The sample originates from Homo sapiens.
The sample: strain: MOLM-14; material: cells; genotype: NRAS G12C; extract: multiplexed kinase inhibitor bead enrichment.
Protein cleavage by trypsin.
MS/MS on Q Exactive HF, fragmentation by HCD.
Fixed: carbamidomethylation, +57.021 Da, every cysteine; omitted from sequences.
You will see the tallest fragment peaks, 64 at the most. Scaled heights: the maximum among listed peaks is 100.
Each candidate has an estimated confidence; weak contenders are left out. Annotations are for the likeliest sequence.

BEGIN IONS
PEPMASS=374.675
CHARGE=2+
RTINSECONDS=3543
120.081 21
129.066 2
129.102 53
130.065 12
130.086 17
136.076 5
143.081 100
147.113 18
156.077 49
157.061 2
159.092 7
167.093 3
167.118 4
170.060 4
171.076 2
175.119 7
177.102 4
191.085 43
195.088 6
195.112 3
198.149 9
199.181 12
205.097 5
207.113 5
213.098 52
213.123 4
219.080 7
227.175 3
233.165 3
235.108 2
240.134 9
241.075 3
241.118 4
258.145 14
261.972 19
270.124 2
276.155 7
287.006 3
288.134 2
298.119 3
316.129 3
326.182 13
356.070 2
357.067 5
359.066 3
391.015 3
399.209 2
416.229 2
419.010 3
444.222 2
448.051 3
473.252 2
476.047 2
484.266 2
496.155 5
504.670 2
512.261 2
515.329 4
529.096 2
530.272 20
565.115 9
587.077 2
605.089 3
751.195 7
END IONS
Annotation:
  156.077 y1
  213.098 y2
  326.182 y3
  473.252 y4
  530.272 y5
  219.080 b2
  195.088 y2-H2O
  191.085 a2
  120.081 immonium F
Rank 1: SMGFIGH (99%)
Modified residues: none
Formula: C33H49N9O9S
Explained intensity: 34%
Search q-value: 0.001
Protein's organism: Homo sapiens
Residues the ladder does not order: S1-M2